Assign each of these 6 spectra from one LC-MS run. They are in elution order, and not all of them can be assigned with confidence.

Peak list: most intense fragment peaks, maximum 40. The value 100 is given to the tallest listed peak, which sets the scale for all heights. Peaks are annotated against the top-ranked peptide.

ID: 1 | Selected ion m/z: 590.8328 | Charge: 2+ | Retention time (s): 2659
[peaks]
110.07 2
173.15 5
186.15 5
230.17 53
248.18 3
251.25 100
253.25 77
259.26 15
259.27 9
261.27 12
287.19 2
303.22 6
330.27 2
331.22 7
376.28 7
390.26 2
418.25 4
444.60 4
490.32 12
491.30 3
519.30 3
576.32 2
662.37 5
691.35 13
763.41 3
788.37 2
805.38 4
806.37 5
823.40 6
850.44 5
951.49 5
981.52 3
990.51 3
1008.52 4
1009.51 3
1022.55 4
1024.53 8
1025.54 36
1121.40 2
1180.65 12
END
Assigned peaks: whole tag 230.17; a1 303.22; b1 331.22; y1 376.28; y2 490.32; a3 491.30; b3 519.30; y4 662.37; b5 691.35; b6 805.38; y6 850.44; precursor 1180.65
Candidate peptides: {"[TMT6plex]-TTSDGNK[TMT6plex]": "uncertain, 50%"}

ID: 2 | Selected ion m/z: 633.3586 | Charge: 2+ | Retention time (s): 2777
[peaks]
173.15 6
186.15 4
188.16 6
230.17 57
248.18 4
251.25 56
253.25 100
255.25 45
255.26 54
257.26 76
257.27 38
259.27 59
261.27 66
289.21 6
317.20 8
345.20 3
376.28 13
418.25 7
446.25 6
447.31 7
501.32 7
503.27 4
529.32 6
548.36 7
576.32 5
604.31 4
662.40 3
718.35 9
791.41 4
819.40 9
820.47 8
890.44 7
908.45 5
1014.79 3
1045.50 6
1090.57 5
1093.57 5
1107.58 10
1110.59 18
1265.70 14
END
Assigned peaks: whole tag 230.17; a1 289.21; b1 317.20; y1 376.28; a2 418.25; b2 446.25; y2 447.31; b3 503.27; y3 548.36; a4 576.32; b4 604.31; y4 662.40; b5 718.35; a6 791.41; b6 819.40; y6 820.47; b7 890.44; precursor 1265.70
Candidate peptides: {"[TMT6plex]-SEGTNTAK[TMT6plex]": "probable, 90%"}

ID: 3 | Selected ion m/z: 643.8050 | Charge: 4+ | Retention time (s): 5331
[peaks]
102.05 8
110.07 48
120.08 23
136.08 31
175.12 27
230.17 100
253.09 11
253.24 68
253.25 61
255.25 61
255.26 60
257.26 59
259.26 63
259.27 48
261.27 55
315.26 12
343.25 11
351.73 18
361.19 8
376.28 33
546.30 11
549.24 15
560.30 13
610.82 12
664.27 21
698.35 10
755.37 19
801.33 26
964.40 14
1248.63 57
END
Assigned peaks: imm. E 102.05; imm. H 110.07; imm. F 120.08; imm. Y 136.08; y1 175.12; whole tag 230.17; b2^2+ 351.73; y4 549.24; b5^2+ 560.30; y5 664.27; b7^2+ 698.35; b8^2+ 755.37; y6 801.33; y7 964.40; b6 1248.63
Candidate peptides: {"[TMT6plex]-K[TMT6plex]N[Deamidated]C[Carbamidomethyl]QEEFNVYHDC[Carbamidomethyl]VDR": "secure, 98%"}

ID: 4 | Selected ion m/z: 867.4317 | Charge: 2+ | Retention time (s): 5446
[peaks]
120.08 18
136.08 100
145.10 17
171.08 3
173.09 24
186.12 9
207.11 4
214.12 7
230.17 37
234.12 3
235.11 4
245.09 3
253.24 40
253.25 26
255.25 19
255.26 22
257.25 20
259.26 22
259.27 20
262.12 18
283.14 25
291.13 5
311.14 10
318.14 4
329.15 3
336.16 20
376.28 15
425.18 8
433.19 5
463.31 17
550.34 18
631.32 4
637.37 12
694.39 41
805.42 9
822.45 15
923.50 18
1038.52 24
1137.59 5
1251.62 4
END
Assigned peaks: imm. F 120.08; imm. Y 136.08; a2 145.10; b2 173.09; NV-CO internal 186.12; AY-CO internal 207.11; NV internal 214.12; whole tag 230.17; FN-CO internal 234.12; AY internal 235.11; FN internal 262.12; YF-CO internal 283.14; YF internal 311.14; b3-H2O 318.14; NVD internal 329.15; b3 336.16; y1 376.28; YFN internal 425.18; y2 463.31; y3 550.34; y4 637.37; y5 694.39; y6-NH3 805.42; y6 822.45; y7 923.50; y8 1038.52; y9 1137.59
Candidate peptides: {"TAYFNVDTQGSSSK[TMT6plex]": "secure, 99%"}

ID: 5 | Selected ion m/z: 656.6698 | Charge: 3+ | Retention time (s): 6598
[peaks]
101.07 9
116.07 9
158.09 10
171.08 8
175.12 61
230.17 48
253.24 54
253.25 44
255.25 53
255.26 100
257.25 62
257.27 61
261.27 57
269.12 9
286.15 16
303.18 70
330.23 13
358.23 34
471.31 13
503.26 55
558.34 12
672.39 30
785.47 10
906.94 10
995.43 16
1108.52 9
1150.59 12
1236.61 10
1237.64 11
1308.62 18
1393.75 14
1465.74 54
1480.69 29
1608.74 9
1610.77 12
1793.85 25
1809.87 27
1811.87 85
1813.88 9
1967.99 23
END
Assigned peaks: imm. Q 101.07; y1-NH3 158.09; y1 175.12; whole tag 230.17; y2-NH3 286.15; y2 303.18; a1 330.23; b1 358.23; b2 471.31; y4 503.26; b3 558.34; b4 672.39; b5 785.47; b11 1465.74; y14 1610.77; precursor 1967.99
Candidate peptides: {"[TMT6plex]-QISNLQQSISDAEQR, carrying a sodium ion in place of a proton (+21.982 Da) at an undetermined site": "probable, 90%"}

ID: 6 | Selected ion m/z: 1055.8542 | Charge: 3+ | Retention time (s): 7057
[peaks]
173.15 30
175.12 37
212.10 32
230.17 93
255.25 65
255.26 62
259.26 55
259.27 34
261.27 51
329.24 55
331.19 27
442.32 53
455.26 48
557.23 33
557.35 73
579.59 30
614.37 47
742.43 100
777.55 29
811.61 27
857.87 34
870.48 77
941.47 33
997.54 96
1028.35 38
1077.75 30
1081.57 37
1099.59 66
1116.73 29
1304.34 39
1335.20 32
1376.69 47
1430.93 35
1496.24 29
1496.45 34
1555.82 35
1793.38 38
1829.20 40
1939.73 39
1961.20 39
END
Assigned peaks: y1 175.12; NP internal 212.10; whole tag 230.17; b1 329.24; b2 442.32; y4-NH3 455.26; b3 557.35; b4 614.37; b5 742.43; b6 870.48; y9 997.54; b8-H2O 1081.57; b8 1099.59; y12 1376.69
Candidate peptides: {"[TMT6plex]-VIN[Deamidated]GQQQTIDSSSSNYN[Deamidated]TPTVNNPSLR": "uncertain, 55%", "[TMT6plex]-VIN[Deamidated]GQQQTIDSSSSN[Deamidated]YNTPTVNNPSLR": "outside chance, 30%"}
Localization is not certain.

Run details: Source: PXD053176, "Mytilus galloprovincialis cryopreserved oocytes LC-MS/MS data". Sample: Mytilus galloprovincialis. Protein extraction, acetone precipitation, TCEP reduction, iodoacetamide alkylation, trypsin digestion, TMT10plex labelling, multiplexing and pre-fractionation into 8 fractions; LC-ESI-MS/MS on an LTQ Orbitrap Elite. Experimental condition: material: oocytes; multiplexed conditions: seawater control, DMSO 1.5 M, ethylene glycol 1.5 M, each cryoprotectant with flash freezing or monitored slow freezing; fraction: 3. Proteolytic enzyme: trypsin. Acquisition was done on LTQ Orbitrap Elite.